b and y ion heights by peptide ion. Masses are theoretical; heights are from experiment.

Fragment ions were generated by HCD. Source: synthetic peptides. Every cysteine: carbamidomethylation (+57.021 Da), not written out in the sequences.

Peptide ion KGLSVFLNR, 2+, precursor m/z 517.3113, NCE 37
```
1) pk 175.119 1.000 y1
2) pk 186.124 0.040 b2
3) pk 289.162 0.110 y2
4) pk 402.246 0.050 y3
5) pk 549.314 0.320 y4
6) pk 648.383 0.130 y5
7) pk 735.415 0.320 y6
8) pk 848.499 0.140 y7
9) pk 905.520 0.460 y8
```

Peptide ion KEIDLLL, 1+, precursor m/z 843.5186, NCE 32
```
1) pk 245.186 0.050 y2
2) pk 258.145 0.220 b2
3) pk 358.270 0.020 y3
4) pk 371.229 0.620 b3
5) pk 473.297 0.020 y4
6) pk 486.256 0.690 b4
7) pk 599.340 1.000 b5
8) pk 712.424 0.790 b6
```

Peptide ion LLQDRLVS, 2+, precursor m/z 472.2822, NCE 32
```
1) pk 106.050 0.050 y1
2) pk 205.118 0.030 y2
3) pk 227.175 0.120 b2
4) pk 313.685 0.060 b5++
5) pk 370.227 0.010 b6++
6) pk 415.740 0.020 y7++
7) pk 474.303 0.080 y4
8) pk 589.330 0.220 y5
9) pk 626.362 0.160 b5
10) pk 717.389 1.000 y6
11) pk 739.446 0.160 b6
12) pk 830.473 0.250 y7
13) pk 838.515 0.020 b7
```